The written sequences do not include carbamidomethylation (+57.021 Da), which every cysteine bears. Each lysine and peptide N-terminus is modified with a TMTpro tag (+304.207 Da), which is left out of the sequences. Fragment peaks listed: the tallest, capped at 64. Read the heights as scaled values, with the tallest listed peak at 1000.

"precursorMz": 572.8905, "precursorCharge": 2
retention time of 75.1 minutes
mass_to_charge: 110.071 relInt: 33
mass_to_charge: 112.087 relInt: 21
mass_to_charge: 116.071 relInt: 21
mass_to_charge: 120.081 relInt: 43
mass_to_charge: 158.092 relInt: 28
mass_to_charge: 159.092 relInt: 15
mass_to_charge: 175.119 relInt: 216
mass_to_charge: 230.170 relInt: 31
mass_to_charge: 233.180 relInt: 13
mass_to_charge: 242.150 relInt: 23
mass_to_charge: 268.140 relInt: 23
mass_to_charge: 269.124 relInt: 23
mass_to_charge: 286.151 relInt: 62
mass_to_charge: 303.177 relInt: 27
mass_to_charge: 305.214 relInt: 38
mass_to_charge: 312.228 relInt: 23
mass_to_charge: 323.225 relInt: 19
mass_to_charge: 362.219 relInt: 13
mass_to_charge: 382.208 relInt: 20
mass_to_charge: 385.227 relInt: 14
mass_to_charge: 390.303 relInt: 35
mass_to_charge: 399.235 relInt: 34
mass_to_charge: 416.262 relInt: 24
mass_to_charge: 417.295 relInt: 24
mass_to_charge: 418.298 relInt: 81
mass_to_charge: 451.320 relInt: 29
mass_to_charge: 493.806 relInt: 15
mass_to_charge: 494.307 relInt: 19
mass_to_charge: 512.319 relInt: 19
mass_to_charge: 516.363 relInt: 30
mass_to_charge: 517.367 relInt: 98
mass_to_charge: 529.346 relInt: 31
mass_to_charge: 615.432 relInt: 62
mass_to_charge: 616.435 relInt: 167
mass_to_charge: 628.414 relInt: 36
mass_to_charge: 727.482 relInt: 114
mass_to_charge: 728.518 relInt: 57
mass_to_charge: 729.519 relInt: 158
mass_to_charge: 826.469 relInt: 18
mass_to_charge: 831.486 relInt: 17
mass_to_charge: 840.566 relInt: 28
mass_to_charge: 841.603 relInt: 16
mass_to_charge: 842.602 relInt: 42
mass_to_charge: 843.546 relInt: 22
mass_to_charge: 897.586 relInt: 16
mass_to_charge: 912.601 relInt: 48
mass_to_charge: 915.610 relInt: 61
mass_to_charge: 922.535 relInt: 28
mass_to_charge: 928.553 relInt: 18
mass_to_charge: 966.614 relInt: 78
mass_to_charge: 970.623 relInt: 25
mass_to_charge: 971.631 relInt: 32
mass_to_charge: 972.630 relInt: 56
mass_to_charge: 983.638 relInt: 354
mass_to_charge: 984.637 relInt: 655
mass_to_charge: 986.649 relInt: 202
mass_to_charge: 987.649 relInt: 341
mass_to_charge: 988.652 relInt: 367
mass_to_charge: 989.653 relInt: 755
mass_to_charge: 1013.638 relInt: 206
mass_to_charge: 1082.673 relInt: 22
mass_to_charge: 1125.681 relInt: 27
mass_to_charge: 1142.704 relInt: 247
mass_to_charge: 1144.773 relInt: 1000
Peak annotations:
- imm. R-17, 112.09
- y1-17, 158.09
- y1, 175.12
- y2-17, 286.15
- y2, 303.18
- cleaved tag, 305.21
- a1, 390.30
- y3-17, 399.24
- y3, 416.26
- b1, 418.30
- y4-17, 512.32
- b2, 517.37
- y4, 529.35
- b3, 616.44
- y5, 628.41
- y6, 727.48
- b4, 729.52
- b5, 842.60
- p, 1144.77
Putative peptide: IVVLLQR (prob. 0.50); or LVVLLQR (prob. 0.50)
Precursor neutral mass: 1143.766 Da

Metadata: The sample was sourced from Rattus norvegicus. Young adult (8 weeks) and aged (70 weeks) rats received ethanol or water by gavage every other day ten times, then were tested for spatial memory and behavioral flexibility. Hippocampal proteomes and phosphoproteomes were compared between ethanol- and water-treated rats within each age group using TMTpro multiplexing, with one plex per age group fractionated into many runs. Sample details: material: hippocampus; time: young adult (8 weeks old at start); tmt mix: ethanol gavage and water gavage rats; fraction: 24. Digest: trypsin. Run on Q Exactive HF.